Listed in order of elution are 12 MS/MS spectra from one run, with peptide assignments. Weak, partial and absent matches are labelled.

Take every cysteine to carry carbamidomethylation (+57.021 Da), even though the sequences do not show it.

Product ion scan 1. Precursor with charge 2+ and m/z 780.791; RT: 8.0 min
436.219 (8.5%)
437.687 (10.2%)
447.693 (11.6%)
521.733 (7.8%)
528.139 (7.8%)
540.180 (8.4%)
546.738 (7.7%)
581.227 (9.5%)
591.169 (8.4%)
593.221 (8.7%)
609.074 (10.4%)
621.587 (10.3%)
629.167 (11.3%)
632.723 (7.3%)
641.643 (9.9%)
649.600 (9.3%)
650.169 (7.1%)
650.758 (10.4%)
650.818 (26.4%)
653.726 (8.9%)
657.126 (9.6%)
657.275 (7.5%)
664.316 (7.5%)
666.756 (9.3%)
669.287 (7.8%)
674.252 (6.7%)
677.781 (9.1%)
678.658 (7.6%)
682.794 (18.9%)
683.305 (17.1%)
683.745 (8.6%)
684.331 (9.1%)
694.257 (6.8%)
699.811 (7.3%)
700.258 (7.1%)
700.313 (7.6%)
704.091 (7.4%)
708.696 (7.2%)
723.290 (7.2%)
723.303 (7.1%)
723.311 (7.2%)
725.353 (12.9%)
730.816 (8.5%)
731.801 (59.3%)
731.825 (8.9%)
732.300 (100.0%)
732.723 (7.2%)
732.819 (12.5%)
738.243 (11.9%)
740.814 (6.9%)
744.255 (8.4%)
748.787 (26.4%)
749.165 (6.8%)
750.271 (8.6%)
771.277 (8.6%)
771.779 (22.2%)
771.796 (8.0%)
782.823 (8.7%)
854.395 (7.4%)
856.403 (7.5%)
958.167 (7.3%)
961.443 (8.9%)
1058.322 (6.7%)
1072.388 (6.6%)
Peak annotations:
- y4, 436.22
- b4, 540.18
- y7, 725.35
- prec-H3PO4²⁺, 731.80
- prec-H3PO4²⁺ 13C, 732.30
- b6-H3PO4, 738.24
- prec-CH4SO²⁺, 748.79
- prec-H2O²⁺, 771.78
- y8, 854.40
Proposed sequence: S[Phospho]RSES[Phospho]ETSTM[Oxidation]AAK (uncertain); or SRS[Phospho]ES[Phospho]ETSTM[Oxidation]AAK (outside chance); or S[Phospho]RS[Phospho]ESETSTM[Oxidation]AAK (outside chance)
Localization is not certain.
Species: Homo sapiens

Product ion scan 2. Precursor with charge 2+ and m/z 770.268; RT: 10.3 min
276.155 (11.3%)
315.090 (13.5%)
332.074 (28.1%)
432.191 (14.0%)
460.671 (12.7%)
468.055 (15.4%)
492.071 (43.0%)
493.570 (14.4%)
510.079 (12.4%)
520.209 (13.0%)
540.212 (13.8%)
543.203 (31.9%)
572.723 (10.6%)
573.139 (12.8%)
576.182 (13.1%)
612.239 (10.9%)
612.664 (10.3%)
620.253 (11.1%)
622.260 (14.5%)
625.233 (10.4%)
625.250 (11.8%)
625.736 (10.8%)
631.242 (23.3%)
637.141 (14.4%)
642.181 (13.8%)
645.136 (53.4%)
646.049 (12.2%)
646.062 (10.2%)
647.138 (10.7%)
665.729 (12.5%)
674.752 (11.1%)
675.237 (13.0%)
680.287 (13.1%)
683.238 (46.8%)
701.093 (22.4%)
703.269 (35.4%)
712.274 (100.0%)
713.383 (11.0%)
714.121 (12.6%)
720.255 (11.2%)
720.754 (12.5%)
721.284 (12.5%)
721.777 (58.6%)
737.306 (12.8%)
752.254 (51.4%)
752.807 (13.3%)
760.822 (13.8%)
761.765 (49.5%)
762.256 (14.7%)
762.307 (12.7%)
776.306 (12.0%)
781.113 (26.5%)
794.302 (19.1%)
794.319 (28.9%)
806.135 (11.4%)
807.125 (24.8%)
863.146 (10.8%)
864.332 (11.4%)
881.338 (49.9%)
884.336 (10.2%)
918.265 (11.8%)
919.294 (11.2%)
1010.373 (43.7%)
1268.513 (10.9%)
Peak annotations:
- y10-H3PO4²⁺, 540.21
- y5, 622.26
- y12²⁺, 683.24
- y6-NH3, 720.26
- prec-H3PO4²⁺, 721.28
- prec-NH3²⁺, 761.77
- y7-H2O, 776.31
- y7, 794.30
- y8, 881.34
- b9, 918.27
- y9, 1010.37
Proposed sequence: SSSTS[Phospho]ESGDSDNMR (outside chance); or SSS[Phospho]TSESGDSDNMR (outside chance); or S[Phospho]SSTSESGDSDNMR (outside chance); or SSST[Phospho]SESGDSDNMR (outside chance)
Localization is not certain.

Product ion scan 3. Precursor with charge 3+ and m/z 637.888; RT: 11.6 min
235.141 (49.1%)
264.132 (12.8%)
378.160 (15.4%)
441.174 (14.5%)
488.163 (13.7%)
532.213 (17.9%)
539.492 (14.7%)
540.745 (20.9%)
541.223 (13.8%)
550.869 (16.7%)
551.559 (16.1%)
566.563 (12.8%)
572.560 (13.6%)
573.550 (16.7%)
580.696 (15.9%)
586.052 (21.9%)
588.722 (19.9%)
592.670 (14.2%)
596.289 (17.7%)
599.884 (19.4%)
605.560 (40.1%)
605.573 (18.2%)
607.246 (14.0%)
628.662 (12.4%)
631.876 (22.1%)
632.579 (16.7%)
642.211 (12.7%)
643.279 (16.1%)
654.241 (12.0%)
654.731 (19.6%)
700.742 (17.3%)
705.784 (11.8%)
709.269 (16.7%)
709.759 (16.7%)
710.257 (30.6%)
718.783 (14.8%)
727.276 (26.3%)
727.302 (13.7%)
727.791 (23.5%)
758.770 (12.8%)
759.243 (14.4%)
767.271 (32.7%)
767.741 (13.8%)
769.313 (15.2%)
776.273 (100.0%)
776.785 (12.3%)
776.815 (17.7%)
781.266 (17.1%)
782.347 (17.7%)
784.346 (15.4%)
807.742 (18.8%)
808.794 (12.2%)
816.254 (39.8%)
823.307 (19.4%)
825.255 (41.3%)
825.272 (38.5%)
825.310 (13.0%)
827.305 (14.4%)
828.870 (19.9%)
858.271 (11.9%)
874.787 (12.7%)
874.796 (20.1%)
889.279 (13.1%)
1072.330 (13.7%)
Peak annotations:
- a2, 235.14
- b3, 378.16
- int DEEN, 488.16
- y5-H3PO4, 596.29
- prec-H2O³⁺, 631.88
- y12²⁺, 767.74
- y13-H3PO4²⁺, 776.27
- y7-H3PO4, 782.35
- y13-H2O²⁺, 816.25
- y6, 823.31
- y13²⁺, 825.26
- y14²⁺, 874.80
Proposed sequence: YVDEENS[Phospho]DGETS[Phospho]NHR (favoured); or YVDEENS[Phospho]DGET[Phospho]SNHR (outside chance)
Localization is not certain.
Species: Homo sapiens

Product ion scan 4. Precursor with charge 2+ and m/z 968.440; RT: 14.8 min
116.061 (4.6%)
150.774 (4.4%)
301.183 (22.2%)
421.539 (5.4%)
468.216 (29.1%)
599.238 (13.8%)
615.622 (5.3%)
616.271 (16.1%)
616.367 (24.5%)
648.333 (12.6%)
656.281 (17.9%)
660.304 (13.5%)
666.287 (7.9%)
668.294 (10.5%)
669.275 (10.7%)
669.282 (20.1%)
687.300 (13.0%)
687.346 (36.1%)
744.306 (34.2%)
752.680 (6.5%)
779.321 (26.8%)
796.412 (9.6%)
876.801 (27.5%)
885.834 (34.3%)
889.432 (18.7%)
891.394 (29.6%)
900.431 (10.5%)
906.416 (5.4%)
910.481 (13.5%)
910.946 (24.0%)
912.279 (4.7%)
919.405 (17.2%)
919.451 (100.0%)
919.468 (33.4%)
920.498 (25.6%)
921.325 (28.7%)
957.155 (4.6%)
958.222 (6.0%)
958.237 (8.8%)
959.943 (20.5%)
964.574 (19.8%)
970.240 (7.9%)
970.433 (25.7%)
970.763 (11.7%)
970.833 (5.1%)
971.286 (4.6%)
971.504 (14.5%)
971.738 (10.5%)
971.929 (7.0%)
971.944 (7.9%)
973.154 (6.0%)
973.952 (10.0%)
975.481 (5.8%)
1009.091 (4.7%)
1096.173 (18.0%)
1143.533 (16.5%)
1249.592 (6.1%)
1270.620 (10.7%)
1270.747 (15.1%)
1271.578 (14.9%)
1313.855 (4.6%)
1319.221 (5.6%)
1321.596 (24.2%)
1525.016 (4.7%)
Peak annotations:
- y3, 301.18
- b6-NH3, 599.24
- y6, 666.29
- b7-H2O, 669.28
- b7, 687.30
- prec-H3PO4²⁺, 919.45
- prec-NH3²⁺, 959.94
- y11, 1249.59
Proposed sequence: VGEQDSAPTQEKPTS[Phospho]PGK (uncertain); or VGEQDSAPTQEKPT[Phospho]SPGK (outside chance)
Localization is not certain.

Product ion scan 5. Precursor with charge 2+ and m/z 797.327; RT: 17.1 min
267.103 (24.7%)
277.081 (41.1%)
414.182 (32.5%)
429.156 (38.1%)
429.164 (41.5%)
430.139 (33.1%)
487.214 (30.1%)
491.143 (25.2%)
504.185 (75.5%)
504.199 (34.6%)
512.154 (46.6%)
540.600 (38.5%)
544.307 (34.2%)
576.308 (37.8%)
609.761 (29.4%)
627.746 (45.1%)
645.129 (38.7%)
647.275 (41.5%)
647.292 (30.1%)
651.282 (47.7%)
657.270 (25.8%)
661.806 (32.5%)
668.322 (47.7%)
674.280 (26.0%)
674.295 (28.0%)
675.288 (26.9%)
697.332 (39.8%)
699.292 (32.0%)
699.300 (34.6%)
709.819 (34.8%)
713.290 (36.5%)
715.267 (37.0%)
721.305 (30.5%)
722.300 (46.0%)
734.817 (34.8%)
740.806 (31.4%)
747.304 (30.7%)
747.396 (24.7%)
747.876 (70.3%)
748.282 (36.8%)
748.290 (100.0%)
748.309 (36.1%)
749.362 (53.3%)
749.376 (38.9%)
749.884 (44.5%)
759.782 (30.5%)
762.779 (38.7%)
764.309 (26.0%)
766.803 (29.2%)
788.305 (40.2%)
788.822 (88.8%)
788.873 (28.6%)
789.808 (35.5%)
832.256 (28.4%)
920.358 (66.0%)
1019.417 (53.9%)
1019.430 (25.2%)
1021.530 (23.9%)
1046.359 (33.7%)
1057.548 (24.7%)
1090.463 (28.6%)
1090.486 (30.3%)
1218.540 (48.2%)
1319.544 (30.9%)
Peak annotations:
- b4-H2O, 429.16
- b4-NH3, 430.14
- b5, 504.19
- y10²⁺, 609.76
- y11-H2O²⁺, 651.28
- b7-NH3, 657.27
- b7, 674.30
- b12-H2O²⁺, 715.27
- prec-H2O²⁺, 788.31
- prec-NH3²⁺, 788.82
- y6, 920.36
- y7, 1019.43
- y8, 1090.46
- y10, 1218.54
- y11, 1319.54
Proposed sequence: NCTAGAVY[Phospho]TYHEK (uncertain); or NCTAGAVYTY[Phospho]HEK (outside chance)
Localization is not certain.
Species: Homo sapiens

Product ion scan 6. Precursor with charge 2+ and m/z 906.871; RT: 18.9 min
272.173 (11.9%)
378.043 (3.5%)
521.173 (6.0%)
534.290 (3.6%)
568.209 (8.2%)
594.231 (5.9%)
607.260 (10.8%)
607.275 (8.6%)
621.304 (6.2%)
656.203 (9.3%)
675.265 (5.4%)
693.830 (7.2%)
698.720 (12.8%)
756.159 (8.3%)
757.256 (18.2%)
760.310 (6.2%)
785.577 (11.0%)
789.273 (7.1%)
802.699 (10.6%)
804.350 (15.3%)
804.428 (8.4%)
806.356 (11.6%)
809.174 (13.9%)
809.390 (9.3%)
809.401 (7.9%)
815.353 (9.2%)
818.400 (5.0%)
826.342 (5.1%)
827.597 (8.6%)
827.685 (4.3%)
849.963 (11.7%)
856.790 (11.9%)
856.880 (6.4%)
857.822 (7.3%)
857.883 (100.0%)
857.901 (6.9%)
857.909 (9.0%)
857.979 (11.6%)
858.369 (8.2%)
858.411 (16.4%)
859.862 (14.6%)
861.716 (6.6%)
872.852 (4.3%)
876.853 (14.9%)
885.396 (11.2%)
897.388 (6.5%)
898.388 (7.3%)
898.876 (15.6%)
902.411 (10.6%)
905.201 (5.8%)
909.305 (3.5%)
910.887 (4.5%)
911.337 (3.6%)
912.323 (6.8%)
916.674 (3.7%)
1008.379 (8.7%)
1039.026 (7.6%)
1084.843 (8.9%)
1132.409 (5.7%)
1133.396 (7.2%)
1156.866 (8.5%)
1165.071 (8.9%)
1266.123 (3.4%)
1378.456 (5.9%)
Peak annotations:
- y2, 272.17
- y5, 607.26
- y13²⁺, 693.83
- y8-H3PO4, 804.43
- prec-H3PO4²⁺, 857.88
- y8-NH3, 885.40
- y8, 902.41
- b10, 1008.38
Proposed sequence: S[Phospho]GSDAGEARPPTPAS[Phospho]PR (uncertain); or SGS[Phospho]DAGEARPPTPAS[Phospho]PR (uncertain)
Localization is not certain.
Species: Homo sapiens

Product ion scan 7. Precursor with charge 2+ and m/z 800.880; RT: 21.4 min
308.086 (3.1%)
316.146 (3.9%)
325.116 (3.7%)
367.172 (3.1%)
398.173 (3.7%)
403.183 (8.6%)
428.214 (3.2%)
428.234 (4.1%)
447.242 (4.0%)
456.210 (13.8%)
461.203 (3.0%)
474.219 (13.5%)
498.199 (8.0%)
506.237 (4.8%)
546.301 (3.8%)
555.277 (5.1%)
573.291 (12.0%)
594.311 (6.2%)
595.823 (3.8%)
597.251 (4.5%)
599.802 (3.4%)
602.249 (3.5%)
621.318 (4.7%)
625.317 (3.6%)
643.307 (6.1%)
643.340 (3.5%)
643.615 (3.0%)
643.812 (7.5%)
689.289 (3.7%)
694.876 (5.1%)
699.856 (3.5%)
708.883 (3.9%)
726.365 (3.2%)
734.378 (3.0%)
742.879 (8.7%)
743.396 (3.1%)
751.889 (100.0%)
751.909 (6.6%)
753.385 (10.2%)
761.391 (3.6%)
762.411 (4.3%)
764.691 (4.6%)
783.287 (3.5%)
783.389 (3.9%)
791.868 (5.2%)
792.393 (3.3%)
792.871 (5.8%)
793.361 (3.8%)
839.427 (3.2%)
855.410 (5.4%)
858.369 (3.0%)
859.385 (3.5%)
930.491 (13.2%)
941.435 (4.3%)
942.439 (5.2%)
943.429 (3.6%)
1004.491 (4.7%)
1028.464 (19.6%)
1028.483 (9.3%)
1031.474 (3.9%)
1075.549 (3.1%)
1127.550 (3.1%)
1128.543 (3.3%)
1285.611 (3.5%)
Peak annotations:
- b3, 316.15
- b4, 403.18
- b5-H2O, 456.21
- b5, 474.22
- y4, 498.20
- b6-H2O, 555.28
- b6, 573.29
- y12-H3PO4²⁺, 594.31
- y12²⁺, 643.31
- y12²⁺ 13C, 643.81
- y13²⁺, 699.86
- prec-H3PO4²⁺, 751.89
- prec-H2O²⁺, 791.87
- b9-H2O, 858.37
- y9-H3PO4, 930.49
- y8, 941.44
- y8 13C, 942.44
- b10, 1004.49
- y9, 1028.46
- y10, 1127.55
- y10 13C, 1128.54
- y12, 1285.61
Proposed sequence: DSISAVSSEKVS[Phospho]PSK (favoured); or DSISAVSSEKVSPS[Phospho]K (outside chance)
Localization is not certain.
Species: Homo sapiens

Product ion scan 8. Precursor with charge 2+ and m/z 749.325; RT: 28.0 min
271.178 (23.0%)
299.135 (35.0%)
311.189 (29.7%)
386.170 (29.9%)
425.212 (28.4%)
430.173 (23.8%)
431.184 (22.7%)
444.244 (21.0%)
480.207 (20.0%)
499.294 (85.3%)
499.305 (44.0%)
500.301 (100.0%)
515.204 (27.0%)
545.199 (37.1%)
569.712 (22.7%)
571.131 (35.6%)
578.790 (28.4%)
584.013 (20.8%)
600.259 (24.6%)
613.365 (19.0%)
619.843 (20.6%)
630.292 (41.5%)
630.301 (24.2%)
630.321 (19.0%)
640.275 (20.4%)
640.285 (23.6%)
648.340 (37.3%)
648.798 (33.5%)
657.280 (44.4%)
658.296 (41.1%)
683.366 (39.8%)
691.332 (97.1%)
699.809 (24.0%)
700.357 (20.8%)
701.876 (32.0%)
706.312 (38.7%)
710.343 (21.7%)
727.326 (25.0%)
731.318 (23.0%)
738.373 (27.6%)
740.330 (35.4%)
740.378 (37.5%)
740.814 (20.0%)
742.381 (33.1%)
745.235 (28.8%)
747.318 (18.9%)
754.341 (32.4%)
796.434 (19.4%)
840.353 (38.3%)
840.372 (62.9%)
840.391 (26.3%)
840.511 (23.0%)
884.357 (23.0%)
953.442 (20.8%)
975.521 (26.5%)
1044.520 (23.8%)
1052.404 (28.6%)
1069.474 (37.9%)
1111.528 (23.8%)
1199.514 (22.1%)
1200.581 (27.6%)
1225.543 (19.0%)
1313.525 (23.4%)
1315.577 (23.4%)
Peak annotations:
- y2-NH3, 271.18
- b3, 299.14
- b4, 430.17
- y4, 499.29
- b5, 545.20
- y10²⁺, 600.26
- a6, 630.29
- b6-H2O, 640.28
- y11²⁺, 657.28
- b6, 658.30
- prec-H2O²⁺, 740.33
- prec-NH3²⁺, 740.81
- y7-H3PO4, 742.38
- y7, 840.35
- y8, 953.44
- y10, 1199.51
- b12-H3PO4, 1225.54
Proposed sequence: SPNMDISSS[Phospho]PNIR (favoured); or SPNMDISS[Phospho]SPNIR (outside chance); or SPNMDIS[Phospho]SSPNIR (outside chance)
Localization is not certain.
Species: Homo sapiens

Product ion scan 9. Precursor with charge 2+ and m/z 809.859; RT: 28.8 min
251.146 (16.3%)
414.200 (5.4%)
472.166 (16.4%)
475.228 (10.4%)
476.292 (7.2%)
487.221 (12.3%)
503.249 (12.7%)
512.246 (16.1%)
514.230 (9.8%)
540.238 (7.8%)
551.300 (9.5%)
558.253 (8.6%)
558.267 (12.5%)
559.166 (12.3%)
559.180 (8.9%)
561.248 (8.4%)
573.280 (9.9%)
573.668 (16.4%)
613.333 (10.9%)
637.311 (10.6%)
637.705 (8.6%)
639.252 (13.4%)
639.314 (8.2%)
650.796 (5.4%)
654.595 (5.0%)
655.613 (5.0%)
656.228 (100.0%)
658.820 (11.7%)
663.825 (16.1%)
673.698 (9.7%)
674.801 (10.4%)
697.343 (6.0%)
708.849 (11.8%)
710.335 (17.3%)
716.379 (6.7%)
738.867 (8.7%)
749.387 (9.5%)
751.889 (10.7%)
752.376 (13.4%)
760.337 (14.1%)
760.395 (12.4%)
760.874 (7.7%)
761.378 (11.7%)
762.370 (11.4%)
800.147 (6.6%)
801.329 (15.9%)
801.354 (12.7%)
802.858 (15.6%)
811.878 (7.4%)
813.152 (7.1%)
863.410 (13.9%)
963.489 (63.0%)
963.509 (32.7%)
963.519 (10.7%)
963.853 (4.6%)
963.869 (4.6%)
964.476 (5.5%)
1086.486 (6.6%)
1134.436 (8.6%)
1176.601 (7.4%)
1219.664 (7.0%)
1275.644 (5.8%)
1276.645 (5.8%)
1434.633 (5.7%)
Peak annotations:
- b2, 251.15
- int AQDV, 414.20
- y6-H3PO4, 558.25
- y5, 559.18
- y6, 656.23
- b7, 749.39
- prec-H3PO4²⁺, 760.87
- prec-H3PO4²⁺ 13C, 761.38
- prec-NH3²⁺, 801.35
- b9, 963.49
- y11-H3PO4, 1086.49
- b12, 1275.64
- b12 13C, 1276.65
Proposed sequence: LHLADAQDVPNTS[Phospho]AS (uncertain); or LHLADAQDVPNTSAS[Phospho] (outside chance); or LHLADAQDVPNT[Phospho]SAS (outside chance)
Localization is not certain.
Species: Homo sapiens

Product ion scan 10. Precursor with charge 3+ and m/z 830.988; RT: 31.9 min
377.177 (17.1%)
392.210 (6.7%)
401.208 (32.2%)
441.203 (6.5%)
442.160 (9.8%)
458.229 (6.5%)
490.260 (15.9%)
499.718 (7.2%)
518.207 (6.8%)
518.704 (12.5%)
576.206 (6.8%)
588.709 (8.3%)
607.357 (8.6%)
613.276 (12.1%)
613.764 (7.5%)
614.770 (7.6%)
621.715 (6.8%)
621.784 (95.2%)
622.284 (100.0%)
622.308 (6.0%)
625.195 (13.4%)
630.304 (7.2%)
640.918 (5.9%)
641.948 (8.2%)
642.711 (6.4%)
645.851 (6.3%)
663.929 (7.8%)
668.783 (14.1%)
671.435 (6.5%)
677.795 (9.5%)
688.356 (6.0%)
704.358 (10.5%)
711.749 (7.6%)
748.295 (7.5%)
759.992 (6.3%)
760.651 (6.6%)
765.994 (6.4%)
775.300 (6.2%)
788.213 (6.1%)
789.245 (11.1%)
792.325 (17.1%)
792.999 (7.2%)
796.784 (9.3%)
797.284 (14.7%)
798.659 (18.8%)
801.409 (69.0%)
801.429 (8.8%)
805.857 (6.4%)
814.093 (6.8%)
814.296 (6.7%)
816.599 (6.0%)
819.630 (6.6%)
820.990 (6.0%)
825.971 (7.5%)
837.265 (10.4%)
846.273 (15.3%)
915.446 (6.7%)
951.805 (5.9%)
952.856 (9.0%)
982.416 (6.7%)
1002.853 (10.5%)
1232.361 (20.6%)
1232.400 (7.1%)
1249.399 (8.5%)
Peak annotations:
- y3, 377.18
- y7-H2O²⁺, 392.21
- y7²⁺, 401.21
- int PDDN, 442.16
- y8²⁺, 458.23
- y4, 490.26
- b9-H3PO4²⁺, 576.21
- y11-NH3²⁺, 613.28
- y11²⁺, 621.78
- y11²⁺ 13C, 622.28
- b9²⁺, 625.20
- y12-NH3²⁺, 677.80
- y6, 704.36
- b5, 789.25
- b13-H3PO4²⁺, 796.78
- b13-H3PO4²⁺ 13C, 797.28
- y7, 801.41
- b13-NH3²⁺, 837.27
- y8, 915.45
- b15²⁺, 951.81
- b9-NH3, 1232.36
Proposed sequence: QHY[Phospho]LS[Phospho]SEDEPDDNPDVLDSR (uncertain); or QHY[Phospho]LSS[Phospho]EDEPDDNPDVLDSR (outside chance); or QHYLS[Phospho]S[Phospho]EDEPDDNPDVLDSR (outside chance)
Localization is not certain.
Species: Homo sapiens

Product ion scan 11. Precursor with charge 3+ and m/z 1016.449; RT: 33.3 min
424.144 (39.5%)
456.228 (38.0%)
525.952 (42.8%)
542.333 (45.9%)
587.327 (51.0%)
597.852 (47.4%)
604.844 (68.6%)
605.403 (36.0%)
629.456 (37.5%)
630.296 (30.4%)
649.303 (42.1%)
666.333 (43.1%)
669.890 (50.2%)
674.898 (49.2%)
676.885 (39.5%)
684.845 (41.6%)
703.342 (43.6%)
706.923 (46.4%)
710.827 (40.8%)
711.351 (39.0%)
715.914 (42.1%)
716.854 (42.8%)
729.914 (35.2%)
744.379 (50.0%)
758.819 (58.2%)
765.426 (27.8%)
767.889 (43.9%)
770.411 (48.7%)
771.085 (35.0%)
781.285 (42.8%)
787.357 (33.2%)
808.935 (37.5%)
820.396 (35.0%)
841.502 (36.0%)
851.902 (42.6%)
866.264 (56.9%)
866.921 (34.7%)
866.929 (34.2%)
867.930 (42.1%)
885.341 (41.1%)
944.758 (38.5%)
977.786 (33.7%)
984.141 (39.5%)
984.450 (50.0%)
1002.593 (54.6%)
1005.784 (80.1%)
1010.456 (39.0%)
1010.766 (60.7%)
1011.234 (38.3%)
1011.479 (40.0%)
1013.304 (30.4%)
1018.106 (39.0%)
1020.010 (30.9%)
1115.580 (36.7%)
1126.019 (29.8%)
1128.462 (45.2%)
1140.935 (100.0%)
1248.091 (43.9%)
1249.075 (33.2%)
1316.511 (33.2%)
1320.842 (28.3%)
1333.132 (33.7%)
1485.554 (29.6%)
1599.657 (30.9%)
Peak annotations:
- y12²⁺, 716.85
- b8-NH3, 781.29
- b9-H3PO4, 787.36
- b9, 885.34
- prec-H2O³⁺, 1010.46
- prec-NH3³⁺, 1010.77
- y24²⁺, 1248.09
- b14, 1316.51
- y26²⁺, 1333.13
Proposed sequence: T[Phospho]NSGISSASGGSTEPTTPDS[Phospho]ERPAQALLR (outside chance); or TNS[Phospho]GISSASGGSTEPTTPDS[Phospho]ERPAQALLR (outside chance)
Localization is not certain.

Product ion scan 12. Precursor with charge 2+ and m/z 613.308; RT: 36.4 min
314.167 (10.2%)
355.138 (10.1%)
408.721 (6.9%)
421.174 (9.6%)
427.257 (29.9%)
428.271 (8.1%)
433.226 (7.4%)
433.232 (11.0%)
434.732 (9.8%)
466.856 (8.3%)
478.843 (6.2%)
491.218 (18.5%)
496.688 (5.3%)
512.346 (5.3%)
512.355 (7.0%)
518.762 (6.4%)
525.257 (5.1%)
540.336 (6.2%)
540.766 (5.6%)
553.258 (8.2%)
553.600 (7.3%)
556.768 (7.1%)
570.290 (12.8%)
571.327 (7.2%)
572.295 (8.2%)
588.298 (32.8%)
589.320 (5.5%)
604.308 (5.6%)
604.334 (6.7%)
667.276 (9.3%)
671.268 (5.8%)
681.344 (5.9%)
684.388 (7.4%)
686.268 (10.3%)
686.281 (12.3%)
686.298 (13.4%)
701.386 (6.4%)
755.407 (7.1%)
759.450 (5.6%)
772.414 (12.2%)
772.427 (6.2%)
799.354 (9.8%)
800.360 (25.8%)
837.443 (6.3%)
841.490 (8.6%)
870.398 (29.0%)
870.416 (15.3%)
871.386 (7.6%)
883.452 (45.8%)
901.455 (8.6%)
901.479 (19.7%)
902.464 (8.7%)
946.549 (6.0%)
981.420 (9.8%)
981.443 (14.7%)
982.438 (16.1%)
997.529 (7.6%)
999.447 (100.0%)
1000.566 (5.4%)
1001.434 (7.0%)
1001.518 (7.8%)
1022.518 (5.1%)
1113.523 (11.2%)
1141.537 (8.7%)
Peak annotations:
- b4, 427.26
- y9-H2O²⁺, 491.22
- a5, 512.35
- b5, 540.34
- y10²⁺, 556.77
- y6-H3PO4, 588.30
- prec-H2O²⁺, 604.31
- y6, 686.28
- y7-H3PO4, 701.39
- y8-H3PO4, 772.41
- y7, 799.35
- y8, 870.40
- y9-H3PO4, 901.46
- y9-H3PO4 13C, 902.46
- y9-H2O, 981.42
- y9, 999.45
Proposed sequence: LLEAISS[Phospho]LDGK (uncertain); or LLEAIS[Phospho]SLDGK (uncertain)
Localization is not certain.
Species: Homo sapiens

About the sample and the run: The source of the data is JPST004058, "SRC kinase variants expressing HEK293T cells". This one is from Homo sapiens. The sample: strain: HEK293T; material: cell lysate; extract: TiO2 phosphopeptide enrichment. For digestion, trypsin was used.